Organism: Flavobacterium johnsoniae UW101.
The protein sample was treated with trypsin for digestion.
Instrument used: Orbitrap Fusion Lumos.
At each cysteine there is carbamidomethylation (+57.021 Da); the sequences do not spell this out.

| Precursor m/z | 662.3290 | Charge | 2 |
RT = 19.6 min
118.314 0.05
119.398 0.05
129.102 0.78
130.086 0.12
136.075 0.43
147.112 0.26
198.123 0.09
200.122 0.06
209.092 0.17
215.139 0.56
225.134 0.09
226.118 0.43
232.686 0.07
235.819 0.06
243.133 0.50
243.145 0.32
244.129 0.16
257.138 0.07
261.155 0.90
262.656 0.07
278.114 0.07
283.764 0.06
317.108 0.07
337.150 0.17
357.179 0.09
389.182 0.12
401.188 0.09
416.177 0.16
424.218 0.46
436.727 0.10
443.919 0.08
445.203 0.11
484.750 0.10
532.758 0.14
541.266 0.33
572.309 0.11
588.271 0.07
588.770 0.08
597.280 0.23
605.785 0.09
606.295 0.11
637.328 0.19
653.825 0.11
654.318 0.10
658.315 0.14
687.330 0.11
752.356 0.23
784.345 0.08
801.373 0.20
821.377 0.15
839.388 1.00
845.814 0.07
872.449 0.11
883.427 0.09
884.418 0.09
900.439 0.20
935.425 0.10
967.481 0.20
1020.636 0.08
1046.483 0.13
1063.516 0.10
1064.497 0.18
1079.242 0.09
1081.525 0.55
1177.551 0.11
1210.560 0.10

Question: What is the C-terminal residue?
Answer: Lysine, symbol K.

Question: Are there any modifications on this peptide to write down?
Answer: No, none.

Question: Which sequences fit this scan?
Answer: LENKSDNVYNK
Probability correct: 0.99

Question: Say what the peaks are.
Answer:
129.102 → y1-H2O
130.086 → y1-NH3
136.075 → Y immonium
147.112 → y1
215.139 → a2
243.133 → b2
243.145 → y2-H2O
244.129 → y2-NH3
261.155 → y2
278.114 → internal YN
317.108 → internal SDN
357.179 → b3
401.188 → b7²⁺
416.177 → internal SDNV
424.218 → y3
445.203 → internal NKSD
532.758 → y9-NH3²⁺
541.266 → y9²⁺
597.280 → y10-NH3²⁺
605.785 → y10²⁺
637.328 → y5
687.330 → b6
752.356 → y6
784.345 → b7-NH3
801.373 → b7
821.377 → y7-H2O
839.388 → y7
872.449 → a8
900.439 → b8
967.481 → y8
1046.483 → b9-NH3
1064.497 → y9-NH3
1081.525 → y9
1177.551 → b10
1210.560 → y10